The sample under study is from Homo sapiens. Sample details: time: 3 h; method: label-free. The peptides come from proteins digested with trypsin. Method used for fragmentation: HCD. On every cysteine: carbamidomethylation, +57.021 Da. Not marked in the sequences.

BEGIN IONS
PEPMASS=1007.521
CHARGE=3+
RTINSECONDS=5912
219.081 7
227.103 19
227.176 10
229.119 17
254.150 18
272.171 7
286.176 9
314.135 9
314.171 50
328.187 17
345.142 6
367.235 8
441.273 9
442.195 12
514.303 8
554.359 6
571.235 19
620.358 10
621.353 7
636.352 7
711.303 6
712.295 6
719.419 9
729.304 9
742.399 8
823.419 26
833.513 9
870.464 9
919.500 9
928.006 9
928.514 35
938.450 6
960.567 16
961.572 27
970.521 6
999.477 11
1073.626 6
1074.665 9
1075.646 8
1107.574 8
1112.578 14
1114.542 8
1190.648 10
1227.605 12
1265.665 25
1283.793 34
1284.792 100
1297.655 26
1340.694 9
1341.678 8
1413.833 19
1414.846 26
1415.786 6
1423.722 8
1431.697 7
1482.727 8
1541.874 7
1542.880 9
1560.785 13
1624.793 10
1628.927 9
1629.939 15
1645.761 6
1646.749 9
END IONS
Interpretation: AEIIPGVLFIDEVHM(+15.99)LDIESFSFLNR
Estimated confidence: fairly high
Lower-ranked matches: none
Modified residues: oxidation on M15; Calculated monoisotopic mass: 3019.5365 Da; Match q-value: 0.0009; Source protein: RuvB-like 2 (RUVBL2, Q9Y230); Position in protein: 289-314; Taxon: Homo sapiens
Fragment ions: 286.18 = a3, 314.17 = b3, 636.35 = y5, 870.46 = y7, 999.48 = y8, 1112.58 = y9, 1114.54 = y18 2+, 1227.61 = y10, 1265.67 = y22-CH4SO 2+, 1297.66 = y22 2+, 1340.69 = y11, 1423.72 = b25 2+, 1560.79 = y13-CH4SO, 1624.79 = y13